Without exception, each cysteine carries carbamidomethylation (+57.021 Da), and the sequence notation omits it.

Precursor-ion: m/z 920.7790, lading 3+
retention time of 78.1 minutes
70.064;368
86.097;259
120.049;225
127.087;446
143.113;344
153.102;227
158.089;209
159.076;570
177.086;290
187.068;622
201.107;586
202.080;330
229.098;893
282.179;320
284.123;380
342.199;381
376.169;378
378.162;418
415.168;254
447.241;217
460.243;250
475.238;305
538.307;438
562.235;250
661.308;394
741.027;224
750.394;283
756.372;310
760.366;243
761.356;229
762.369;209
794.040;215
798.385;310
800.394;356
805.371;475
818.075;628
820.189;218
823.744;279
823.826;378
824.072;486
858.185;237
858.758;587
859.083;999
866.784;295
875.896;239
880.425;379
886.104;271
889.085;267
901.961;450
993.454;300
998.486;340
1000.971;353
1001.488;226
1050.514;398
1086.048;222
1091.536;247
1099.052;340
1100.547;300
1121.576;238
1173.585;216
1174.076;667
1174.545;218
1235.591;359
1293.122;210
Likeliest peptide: DAPMFVVGVNEHEYKPELDIVSNAS, probability 90%
Molecular formula: C122H186N30O41S; Precursor mass error: +1.4 ppm; Explained intensity: 32%; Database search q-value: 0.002; Neutral mass: 2759.315 Da; Order not fixed by the main ion series: D1-A2, G8-V21, A24-S25
Labelled peaks:
177.086,y2
378.162,y4
1000.971,y18^2+
1050.514,y19^2+
1173.585,y21^2+
858.758,y23^3+
187.068,b2
284.123,b3
415.168,b4
562.235,b5
661.308,b6
760.366,b7
1235.591,b22^2+
1091.536,y20-17^2+
159.076,a2
342.199,internal-LDI
376.169,internal-PMF
475.238,internal-PMFV
70.064,P immonium
86.097,L/I immonium

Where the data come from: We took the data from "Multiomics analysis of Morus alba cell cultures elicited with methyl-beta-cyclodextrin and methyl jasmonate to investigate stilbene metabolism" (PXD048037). The sample derives from Morus alba. Sample details: material: suspension culture cells; extract: total protein, phenol extraction, tryptic digest. For digestion, trypsin was used. MS/MS on 6550 iFunnel Q-TOF LC/MS, fragmentation by CID.